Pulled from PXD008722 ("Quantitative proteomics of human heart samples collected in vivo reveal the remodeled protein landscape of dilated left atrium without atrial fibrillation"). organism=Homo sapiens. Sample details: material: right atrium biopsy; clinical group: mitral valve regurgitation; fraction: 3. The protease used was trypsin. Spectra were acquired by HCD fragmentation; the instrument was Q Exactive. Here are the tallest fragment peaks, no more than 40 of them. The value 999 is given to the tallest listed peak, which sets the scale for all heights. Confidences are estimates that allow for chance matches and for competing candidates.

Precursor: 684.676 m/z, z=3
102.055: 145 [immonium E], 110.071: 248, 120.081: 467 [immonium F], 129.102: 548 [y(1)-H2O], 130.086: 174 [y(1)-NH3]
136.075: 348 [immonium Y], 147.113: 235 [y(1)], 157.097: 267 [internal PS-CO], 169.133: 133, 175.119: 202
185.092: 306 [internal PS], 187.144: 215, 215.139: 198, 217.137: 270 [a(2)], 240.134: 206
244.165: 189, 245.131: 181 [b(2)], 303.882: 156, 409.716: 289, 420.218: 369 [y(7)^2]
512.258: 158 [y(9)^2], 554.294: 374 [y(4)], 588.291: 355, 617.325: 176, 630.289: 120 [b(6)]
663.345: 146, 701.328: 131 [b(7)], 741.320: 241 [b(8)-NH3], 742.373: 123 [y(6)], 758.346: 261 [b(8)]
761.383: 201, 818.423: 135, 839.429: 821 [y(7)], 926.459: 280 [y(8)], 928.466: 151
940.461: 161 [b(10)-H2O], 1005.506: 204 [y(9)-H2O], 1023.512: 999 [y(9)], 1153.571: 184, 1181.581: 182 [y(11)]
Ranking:
1) IMAENAAGISAPSPTSPFYK [near certain]
Mods: none
Molecular formula: C92H142N22O29S
Calculated monoisotopic mass: 2051.0034 Da
Protein's organism: Homo sapiens
Measured neutral mass: 2051.006 Da